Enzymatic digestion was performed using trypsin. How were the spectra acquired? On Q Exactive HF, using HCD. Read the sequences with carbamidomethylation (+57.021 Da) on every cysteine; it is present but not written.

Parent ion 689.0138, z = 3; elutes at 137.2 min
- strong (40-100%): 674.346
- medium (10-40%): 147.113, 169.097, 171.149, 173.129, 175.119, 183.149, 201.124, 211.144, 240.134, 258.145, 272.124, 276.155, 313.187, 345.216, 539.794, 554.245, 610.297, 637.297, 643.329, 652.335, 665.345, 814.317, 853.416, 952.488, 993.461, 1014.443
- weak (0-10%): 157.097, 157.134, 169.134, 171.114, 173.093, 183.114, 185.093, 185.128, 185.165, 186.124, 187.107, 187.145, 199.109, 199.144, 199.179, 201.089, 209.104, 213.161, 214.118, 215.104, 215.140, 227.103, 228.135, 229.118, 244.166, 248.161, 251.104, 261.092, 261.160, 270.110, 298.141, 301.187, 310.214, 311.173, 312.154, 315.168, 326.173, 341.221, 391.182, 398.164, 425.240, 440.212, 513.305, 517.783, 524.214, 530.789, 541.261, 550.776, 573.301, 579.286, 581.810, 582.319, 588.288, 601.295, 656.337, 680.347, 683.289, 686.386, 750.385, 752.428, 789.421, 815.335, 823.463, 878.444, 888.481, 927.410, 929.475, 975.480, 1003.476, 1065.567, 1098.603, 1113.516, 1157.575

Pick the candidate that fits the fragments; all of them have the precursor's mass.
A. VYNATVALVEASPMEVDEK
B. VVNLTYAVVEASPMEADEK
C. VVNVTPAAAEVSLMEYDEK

Option C: VVNVTPAAAEVSLMEYDEK. Matches among the b and y ions: 3 for A, 5 for B and 13 for C.

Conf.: confident
Peak assignments: 147.113 y1; 276.155 y2; 391.182 y3; 554.245 y4; 683.289 y5; 927.410 y7; 1014.443 y8; 1113.516 y9; 199.144 b2; 313.187 b3; 513.305 b5; 752.428 b8; 823.463 b9; 258.145 y2-H2O; 171.149 a2